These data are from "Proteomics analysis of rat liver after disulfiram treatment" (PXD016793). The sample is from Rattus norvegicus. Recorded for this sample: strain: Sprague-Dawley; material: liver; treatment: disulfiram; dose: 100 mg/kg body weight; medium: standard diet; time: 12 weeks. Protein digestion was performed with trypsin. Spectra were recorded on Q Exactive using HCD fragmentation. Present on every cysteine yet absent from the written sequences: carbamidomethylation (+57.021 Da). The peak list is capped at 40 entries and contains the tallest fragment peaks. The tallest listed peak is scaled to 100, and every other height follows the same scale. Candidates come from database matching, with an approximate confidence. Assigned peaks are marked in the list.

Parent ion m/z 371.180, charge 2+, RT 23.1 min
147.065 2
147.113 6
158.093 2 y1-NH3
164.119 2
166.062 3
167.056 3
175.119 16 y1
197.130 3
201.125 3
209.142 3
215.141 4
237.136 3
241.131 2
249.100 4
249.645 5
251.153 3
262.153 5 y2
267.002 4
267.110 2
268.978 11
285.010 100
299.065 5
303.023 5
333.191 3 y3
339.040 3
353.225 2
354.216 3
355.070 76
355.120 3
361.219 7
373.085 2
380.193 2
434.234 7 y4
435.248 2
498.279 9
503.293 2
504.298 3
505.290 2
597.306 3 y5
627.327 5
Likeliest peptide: GSYTASR
ID confidence: good, 85%
Could also be: none in contention
Calculated mass: 740.3453 Da | Share of listed intensity explained: 11% | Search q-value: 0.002 | Precursor neutral mass: 740.345 Da | Peptide ends: one end was not made by the enzyme | Order not shown by the fragments: G1-S2